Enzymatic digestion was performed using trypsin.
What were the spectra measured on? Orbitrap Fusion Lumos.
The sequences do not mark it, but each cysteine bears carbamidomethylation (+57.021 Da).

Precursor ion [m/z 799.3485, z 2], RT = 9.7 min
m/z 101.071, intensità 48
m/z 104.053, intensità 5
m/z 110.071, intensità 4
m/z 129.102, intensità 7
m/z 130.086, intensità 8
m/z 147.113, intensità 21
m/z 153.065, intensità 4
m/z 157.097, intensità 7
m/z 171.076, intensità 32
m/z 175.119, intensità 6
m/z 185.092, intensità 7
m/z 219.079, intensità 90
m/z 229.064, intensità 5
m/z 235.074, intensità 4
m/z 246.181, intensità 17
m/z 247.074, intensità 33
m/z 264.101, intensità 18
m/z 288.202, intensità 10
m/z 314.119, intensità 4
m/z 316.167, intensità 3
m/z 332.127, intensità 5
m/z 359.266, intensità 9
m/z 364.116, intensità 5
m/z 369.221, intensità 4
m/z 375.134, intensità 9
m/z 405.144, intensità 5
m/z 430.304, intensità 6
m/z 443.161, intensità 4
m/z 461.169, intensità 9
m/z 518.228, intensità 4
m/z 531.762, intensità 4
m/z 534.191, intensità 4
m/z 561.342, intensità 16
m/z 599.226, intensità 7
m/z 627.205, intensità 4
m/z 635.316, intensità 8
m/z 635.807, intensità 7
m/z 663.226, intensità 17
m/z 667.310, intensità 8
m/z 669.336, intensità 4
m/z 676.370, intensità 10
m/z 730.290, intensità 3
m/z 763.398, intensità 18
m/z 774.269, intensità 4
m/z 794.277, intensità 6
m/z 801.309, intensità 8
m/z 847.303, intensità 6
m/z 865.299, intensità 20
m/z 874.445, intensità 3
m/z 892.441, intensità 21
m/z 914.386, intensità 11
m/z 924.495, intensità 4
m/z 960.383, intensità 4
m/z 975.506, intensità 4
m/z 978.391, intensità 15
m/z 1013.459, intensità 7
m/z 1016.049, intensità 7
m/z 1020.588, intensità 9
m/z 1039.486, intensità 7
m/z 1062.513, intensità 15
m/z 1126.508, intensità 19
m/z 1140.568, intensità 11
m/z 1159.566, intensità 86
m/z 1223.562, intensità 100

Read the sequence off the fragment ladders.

Precursor (2+) at m/z 799.3485: neutral mass 1596.682 Da.

Here is the y series, read from the C-terminus and starting from water plus a proton (19.018):
y1 147.113: +128.095 = K
y2 246.181: +99.068 = V
y3 359.266: +113.085 = L/I
y4 430.304: +71.038 = A
y5 561.342: +131.038 = M
y6 676.370: +115.028 = D
y7 763.398: +87.028 = S
y8 892.441: +129.043 = E
y9 1039.486: +147.045 = M(+15.99)
y10 1126.508: +87.022 = S
y11 1223.562: +97.054 = P
Between the last y ion and the whole peptide (MH+): 374.13 = a gap, left open

Here is the b series, read from the N-terminus and starting from a proton (1.007):
b2 247.074: +246.067 = a gap that may be D + M (this step gives no order)
b3 375.134: +128.060 = Q

These singly charged ions give only part of the sequence: <gap 246.067>QPSM[Oxidation]ESDMALVK. Mass does not tell L from I, so L stands for either.

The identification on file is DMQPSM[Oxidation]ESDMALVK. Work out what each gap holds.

246.067 Da is DM, whose residues add up to 246.067.
The peptide's calculated mass is 1596.683 Da.

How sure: confident, 99%
Peak identities:
147.113,y(1)
246.181,y(2)
359.266,y(3)
430.304,y(4)
561.342,y(5)
676.370,y(6)
763.398,y(7)
892.441,y(8)
1039.486,y(9)
1126.508,y(10)
1223.562,y(11)
247.074,b(2)
375.134,b(3)
129.102,y(1)-H2O
130.086,y(1)-NH3
874.445,y(8)-H2O
1062.513,y(10)-CH4SO
1159.566,y(11)-CH4SO
667.310,y(12)-H2O²⁺
229.064,b(2)-H2O
219.079,a(2)
157.097,int(PS-CO)
185.092,int(PS)
235.074,int(SM[Oxidation])
314.119,int(PSM[Oxidation]-H2O)
316.167,int(MAL)
332.127,int(PSM[Oxidation])
364.116,int(SM[Oxidation]E)
405.144,int(SDMA)
461.169,int(PSM[Oxidation]E)
663.226,int(PSM[Oxidation]ESD)
101.071,immonium Q
104.053,immonium M